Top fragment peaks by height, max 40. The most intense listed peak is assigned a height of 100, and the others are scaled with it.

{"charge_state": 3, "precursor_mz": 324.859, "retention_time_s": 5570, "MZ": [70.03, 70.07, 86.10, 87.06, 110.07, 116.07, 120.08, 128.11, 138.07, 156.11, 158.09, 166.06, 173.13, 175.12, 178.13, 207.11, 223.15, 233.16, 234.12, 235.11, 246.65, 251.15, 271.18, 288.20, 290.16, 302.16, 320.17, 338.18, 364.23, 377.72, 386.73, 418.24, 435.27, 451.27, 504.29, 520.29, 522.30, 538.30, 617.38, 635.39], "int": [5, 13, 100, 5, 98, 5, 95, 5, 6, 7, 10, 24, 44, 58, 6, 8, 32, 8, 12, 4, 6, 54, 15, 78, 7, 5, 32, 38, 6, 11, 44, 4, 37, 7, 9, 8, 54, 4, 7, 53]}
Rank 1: SIHLSFLR (0.99)
Mods: none; Calculated monoisotopic mass: 971.5553 Da; Backbone bonds with an ion: 6 of 7; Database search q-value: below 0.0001; Neutral mass: 971.555 Da; Stretches of unproven order: S1-I2
Ions assigned: {"y1": 175.12, "y2": 288.20, "y3": 435.27, "y4": 522.30, "y5": 635.39, "y6++": 386.73, "b3": 338.18, "b4": 451.27, "b5": 538.30, "y1-NH3": 158.09, "y2-NH3": 271.18, "y3-NH3": 418.24, "y4-H2O": 504.29, "y5-H2O": 617.38, "y6-H2O++": 377.72, "b3-H2O": 320.17, "b5-H2O": 520.29, "a2": 173.13, "SF-CO internal": 207.11, "IH-CO internal": 223.15, "SF internal": 235.11, "IH internal": 251.15, "IHL internal": 364.23, "Imm-L/I": 86.10, "Imm-H": 110.07, "Imm-F": 120.08}

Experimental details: The sample material stems from Mus musculus. Recorded for this sample: genotype: wild type. The protein sample was treated with trypsin for digestion. Spectra were recorded on Q Exactive Plus using HCD fragmentation.